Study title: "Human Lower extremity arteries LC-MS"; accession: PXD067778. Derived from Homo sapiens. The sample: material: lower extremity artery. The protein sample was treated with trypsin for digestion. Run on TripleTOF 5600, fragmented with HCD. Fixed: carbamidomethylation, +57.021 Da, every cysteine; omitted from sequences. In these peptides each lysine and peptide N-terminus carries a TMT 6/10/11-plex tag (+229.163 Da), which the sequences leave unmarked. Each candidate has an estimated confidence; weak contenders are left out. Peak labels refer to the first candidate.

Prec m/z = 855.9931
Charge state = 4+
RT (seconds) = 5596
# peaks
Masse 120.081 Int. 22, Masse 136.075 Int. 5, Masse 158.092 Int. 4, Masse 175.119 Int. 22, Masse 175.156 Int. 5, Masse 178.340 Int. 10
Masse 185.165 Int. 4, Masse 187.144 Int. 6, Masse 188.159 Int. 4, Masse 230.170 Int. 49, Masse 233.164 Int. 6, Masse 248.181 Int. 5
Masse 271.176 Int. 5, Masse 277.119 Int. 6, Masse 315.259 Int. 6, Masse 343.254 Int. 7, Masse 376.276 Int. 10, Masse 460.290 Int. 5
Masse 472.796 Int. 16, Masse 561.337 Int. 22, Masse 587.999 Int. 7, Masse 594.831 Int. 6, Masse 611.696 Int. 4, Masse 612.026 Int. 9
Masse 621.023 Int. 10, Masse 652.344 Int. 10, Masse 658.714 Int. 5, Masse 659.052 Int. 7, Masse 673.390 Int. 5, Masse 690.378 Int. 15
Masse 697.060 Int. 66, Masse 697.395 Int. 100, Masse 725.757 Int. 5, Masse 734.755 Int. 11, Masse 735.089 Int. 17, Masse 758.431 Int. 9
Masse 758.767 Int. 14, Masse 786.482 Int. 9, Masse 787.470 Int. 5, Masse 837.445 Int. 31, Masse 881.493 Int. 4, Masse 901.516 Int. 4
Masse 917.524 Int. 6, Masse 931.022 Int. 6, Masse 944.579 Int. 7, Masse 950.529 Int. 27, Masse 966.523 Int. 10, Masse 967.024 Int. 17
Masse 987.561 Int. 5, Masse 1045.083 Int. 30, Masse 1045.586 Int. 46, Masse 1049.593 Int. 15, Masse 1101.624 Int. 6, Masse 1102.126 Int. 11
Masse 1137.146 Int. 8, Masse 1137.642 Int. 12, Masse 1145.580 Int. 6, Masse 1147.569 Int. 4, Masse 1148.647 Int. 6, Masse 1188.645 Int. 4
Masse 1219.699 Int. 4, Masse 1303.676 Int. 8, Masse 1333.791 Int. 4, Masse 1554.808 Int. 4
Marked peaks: 175.12 = y(1) +R; 460.29 = y(4) +ATL; 561.34 = y(5) +T; 690.38 = y(6) +E; 837.45 = y(7) +F; 950.53 = y(8) +L; 1049.59 = y(9) +V; 1148.65 = y(10) +V; 1219.70 = y(11) +A; 343.25 = b(1) +I; 944.58 = b(4) +KED; 472.80 = b(4) 2+; 1188.65 = b(6) +ED; 594.83 = b(6) 2+; 1303.68 = b(7) +D; 652.34 = b(7) 2+; 881.49 = b(9) 2+ +KT; 588.00 = b(9) 3+; 931.02 = b(10) 2+ +V; 621.02 = b(10) 3+; 987.56 = b(11) 2+ +L; 658.71 = b(11) 3+; 1045.08 = b(12) 2+ +D; 697.06 = b(12) 3+; 1101.62 = b(13) 2+ +L; 734.76 = b(13) 3+; 1137.15 = b(14) 2+ +A; 758.43 = b(14) 3+; 158.09 = y(1)-NH3; 271.18 = y(2)-NH3; 315.26 = a(1); 277.12 = internal FE; 120.08 = immonium F; 230.17 = cleaved tag; 659.05 = b(11) 3+ isotope; 697.40 = b(12) 3+ isotope; 735.09 = b(13) 3+ isotope; 758.77 = b(14) 3+ isotope; 1045.59 = b(12) 2+ isotope; 1102.13 = b(13) 2+ isotope; 1137.64 = b(14) 2+ isotope
Likeliest peptide: IKEDEDDKTVLDLAVVLFETATLR
Confidence: very strong
Backbone bonds with an ion: 17 of 23 | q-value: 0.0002 | Order taken from the database: K2-D4, E5-D6, K8-T9, A21-L23